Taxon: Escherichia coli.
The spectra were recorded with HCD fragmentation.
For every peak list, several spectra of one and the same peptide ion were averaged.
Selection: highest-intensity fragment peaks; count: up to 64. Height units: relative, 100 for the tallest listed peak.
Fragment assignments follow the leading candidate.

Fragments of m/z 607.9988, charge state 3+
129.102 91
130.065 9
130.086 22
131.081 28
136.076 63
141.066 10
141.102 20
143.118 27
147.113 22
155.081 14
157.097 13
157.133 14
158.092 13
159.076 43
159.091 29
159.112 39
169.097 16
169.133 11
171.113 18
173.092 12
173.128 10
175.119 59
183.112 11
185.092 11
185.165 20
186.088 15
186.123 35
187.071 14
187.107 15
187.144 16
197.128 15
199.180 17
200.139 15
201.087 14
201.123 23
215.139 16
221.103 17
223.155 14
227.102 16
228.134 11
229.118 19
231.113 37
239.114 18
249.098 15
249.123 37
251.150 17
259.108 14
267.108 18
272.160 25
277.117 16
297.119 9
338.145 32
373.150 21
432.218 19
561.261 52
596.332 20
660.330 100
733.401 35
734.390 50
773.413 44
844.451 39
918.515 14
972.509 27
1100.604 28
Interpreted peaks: 131.081 = a2, 141.066 = b2-18, 158.092 = y1-17, 159.076 = b2, 175.119 = y1, 272.160 = b3, 338.145 = internal-AEH, 432.218 = y3, 561.261 = y4, 660.330 = y5, 773.413 = y6, 844.451 = y7, 972.509 = y8, 1100.604 = y9
Sequences that fit: {"TGIAEHIKQAIVEQER": "very high"}
Monoisotopic mass: 1820.9745 Da
Share of listed intensity explained: 33%
Bond coverage: 10 of 15